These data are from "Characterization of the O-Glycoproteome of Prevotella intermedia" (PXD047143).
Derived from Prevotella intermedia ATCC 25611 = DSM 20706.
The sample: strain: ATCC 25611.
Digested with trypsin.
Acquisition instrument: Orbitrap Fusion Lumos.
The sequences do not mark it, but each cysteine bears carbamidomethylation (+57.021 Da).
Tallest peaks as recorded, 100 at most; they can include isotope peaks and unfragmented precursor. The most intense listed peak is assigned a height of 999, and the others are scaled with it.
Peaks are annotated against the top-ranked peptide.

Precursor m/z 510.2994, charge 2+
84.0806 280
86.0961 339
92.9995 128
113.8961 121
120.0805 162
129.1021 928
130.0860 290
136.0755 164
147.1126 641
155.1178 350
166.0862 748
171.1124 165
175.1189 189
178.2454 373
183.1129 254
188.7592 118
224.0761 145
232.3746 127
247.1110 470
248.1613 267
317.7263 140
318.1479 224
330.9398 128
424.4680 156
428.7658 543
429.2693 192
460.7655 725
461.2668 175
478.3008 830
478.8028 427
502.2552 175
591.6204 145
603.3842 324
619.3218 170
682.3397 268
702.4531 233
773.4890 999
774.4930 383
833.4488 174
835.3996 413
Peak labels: 147.1126 (y1 +K) | 248.1613 (y2 +T) | 603.3842 (y5 +KNL) | 702.4531 (y6 +V) | 773.4890 (y7 +A) | 460.7655 (y8^2+ +M[Oxidation]) | 247.1110 (b2 +VM[Oxidation]) | 318.1479 (b3 +A) | 129.1021 (y1-H2O) | 130.0860 (y1-NH3) | 428.7658 (y8-CH4SO^2+) | 183.1129 (b2-CH4SO) | 478.3008 (precursor-CH4SO^2+) | 84.0806 (immonium K-NH3) | 86.0961 (immonium L/I) | 429.2693 (y8-CH4SO^2+ isotope) | 461.2668 (y8^2+ isotope) | 478.8028 (precursor-CH4SO^2+ isotope) | 774.4930 (y7 isotope)
Shortlist:
1. VM[Oxidation]AVKNLTK, firm
PTMs: oxidation on M2
Elemental formula: C44H82N12O13S
Monoisotopic mass: 1018.5845 Da
Matched intensity: 65%
Bonds covered: 6 of 8
Neutral mass: 1018.584 Da
Order not fixed by the main ion series: K5-L7